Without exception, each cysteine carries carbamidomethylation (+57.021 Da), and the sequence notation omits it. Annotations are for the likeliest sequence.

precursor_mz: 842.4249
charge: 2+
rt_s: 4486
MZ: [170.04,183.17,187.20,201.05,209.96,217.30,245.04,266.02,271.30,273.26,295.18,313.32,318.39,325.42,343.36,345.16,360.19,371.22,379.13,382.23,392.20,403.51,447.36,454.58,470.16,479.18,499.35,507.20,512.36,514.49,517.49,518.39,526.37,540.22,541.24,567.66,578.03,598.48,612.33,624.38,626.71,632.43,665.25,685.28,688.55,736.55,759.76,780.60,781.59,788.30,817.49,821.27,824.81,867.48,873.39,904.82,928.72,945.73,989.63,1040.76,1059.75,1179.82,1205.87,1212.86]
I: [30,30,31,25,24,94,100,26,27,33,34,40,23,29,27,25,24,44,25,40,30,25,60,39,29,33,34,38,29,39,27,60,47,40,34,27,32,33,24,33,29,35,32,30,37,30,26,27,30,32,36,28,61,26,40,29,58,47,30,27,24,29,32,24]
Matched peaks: 217.30 is a2 | 447.36 is y4 | 518.39 is y5 | 945.73 is y9 | 688.55 is y7 | 817.49 is y8 | 479.18 is b4 | 1205.87 is y11 | 1040.76 is y10-18 | 343.36 is y3-17 | 867.48 is b7 | 360.19 is y3
Peptide: IMYAM[+15.9949]LQEGLASNVK
Confidence: confident
Molecular formula: C73H122N18O23S2; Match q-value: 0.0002; Protein: DNA gyrase subunit A (gyrA, Q9RT53); Residues: 44-58; Observed mass: 1682.835 Da; Order not shown by the fragments: I1-A4, M5-L6, G9-L10, N13-K15

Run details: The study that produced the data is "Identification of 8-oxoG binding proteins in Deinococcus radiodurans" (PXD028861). Organism: Deinococcus radiodurans R1 = ATCC 13939 = DSM 20539. Digestion was done with trypsin. Precursors were fragmented using HCD. Low-resolution MS/MS; allow 0.5 m/z on fragment masses.